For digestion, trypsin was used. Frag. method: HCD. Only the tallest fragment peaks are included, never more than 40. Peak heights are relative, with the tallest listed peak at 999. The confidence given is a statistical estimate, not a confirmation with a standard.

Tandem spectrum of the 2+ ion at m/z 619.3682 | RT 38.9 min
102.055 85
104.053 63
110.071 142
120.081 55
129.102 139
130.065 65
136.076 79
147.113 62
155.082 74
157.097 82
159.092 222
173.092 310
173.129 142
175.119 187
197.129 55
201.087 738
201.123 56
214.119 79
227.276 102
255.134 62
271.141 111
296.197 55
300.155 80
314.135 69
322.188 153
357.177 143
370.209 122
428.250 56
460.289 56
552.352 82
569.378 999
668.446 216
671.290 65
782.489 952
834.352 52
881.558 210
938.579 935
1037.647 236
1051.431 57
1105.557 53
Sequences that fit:
1. AEVGVNVPVVVR | confident, 99%
Modifications: none | Monoisotopic mass: 1236.7190 Da | Mass error: +2.3 ppm | Specificity: one end was not made by the enzyme | Residues the ladder does not order: A1-E2, P8-V11
Peak assignments: {"175.119": "y1", "569.378": "y5", "668.446": "y6", "782.489": "y7", "881.558": "y8", "938.579": "y9", "1037.647": "y10", "201.087": "b2", "300.155": "b3", "357.177": "b4", "552.352": "y5-NH3", "173.092": "a2", "129.102": "int VG-CO", "157.097": "int VG", "197.129": "int VP", "214.119": "int VN", "271.141": "int GVN", "296.197": "int VPV", "370.209": "int VGVN", "102.055": "imm E"}